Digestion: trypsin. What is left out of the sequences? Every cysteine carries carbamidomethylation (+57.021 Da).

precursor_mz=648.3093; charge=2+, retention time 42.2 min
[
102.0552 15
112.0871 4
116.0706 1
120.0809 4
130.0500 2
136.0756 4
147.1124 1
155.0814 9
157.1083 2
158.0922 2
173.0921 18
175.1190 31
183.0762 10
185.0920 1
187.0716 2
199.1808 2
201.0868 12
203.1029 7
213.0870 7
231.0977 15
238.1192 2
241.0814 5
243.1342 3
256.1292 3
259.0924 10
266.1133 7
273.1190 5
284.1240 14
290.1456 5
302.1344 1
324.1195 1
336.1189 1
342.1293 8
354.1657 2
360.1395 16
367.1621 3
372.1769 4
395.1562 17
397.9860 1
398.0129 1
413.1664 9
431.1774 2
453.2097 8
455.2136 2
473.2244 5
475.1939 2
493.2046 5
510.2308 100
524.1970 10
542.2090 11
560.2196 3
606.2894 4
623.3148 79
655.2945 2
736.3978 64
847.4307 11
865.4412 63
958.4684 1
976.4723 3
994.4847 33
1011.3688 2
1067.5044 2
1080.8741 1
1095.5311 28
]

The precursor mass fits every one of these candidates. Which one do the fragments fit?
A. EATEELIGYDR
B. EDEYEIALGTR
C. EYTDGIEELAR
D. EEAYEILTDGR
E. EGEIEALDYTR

A
Ion types: b and y; matched: 13 for A, 1 for B, 1 for C, 2 for D and 2 for E.

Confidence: 0.99
Peak identities: 102.0552: a1, 112.0871: Imm-R-NH3, 136.0756: Imm-Y, 157.1083: y1-H2O, 158.0922: y1-NH3, 173.0921: a2, 175.1190: y1, 183.0762: b2-H2O, 201.0868: b2, 203.1029: int. TE-CO, 213.0870: int. TE-H2O, 231.0977: int. TE, 241.0814: int. EE-H2O, 243.1342: int. EL, 259.0924: int. EE, 273.1190: y2-NH3, 284.1240: b3-H2O, 290.1456: y2, 302.1344: b3, 336.1189: int. GYD, 342.1293: int. TEE-H2O, 354.1657: int. EEL-H2O, 360.1395: int. TEE, 372.1769: int. EEL, 413.1664: b4-H2O, 431.1774: b4, 453.2097: y3, 473.2244: int. TEEL, 493.2046: y4-NH3, 510.2308: y4, 542.2090: b5-H2O, 560.2196: b5, 606.2894: y5-NH3, 623.3148: y5, 655.2945: b6-H2O, 736.3978: y6, 847.4307: y7-H2O, 865.4412: y7, 976.4723: y8-H2O, 994.4847: y8, 1095.5311: y9